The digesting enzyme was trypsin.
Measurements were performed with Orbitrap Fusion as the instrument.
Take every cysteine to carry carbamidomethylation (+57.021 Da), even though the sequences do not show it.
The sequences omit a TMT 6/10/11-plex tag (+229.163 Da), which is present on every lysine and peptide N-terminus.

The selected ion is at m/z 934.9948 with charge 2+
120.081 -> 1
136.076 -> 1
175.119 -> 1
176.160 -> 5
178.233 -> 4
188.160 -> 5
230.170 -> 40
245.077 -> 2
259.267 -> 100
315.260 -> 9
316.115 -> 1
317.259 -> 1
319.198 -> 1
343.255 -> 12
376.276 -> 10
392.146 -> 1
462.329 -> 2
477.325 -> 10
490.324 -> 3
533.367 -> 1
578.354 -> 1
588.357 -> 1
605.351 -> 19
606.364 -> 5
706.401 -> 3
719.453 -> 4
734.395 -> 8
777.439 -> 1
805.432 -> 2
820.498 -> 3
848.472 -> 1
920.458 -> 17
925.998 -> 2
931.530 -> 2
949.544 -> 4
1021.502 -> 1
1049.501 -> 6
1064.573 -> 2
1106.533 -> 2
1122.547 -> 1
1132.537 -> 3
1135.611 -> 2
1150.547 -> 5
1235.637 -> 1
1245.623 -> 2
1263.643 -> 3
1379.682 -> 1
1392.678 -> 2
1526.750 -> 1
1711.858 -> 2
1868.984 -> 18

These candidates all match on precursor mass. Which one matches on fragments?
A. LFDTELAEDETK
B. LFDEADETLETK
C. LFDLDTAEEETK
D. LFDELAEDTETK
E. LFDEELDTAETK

Choice B, LFDEADETLETK. The b and y ion matches total 11 for A, 20 for B, 10 for C, 12 for D and 12 for E.

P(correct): 99%
Peak labels: 120.081: imm. F | 230.170: whole tag | 245.077: internal DE | 315.260: a1+ | 316.115: internal DEA | 343.255: b1+ | 376.276: y1+ | 392.146: internal FDE | 462.329: a2+ | 477.325: y2+ | 490.324: b2+ | 588.357: y3-H2O+ | 605.351: b3+ | 606.364: y3+ | 706.401: a4+ | 719.453: y4+ | 734.395: b4+ | 777.439: a5+ | 805.432: b5+ | 820.498: y5+ | 920.458: b6+ | 925.998: precursor-H2O++ | 931.530: y6-H2O+ | 949.544: y6+ | 1021.502: a7+ | 1049.501: b7+ | 1064.573: y7+ | 1132.537: b8-H2O+ | 1135.611: y8+ | 1150.547: b8+ | 1235.637: a9+ | 1245.623: b9-H2O+ | 1263.643: b9+ | 1379.682: y10+ | 1392.678: b10+ | 1526.750: y11+ | 1868.984: precursor+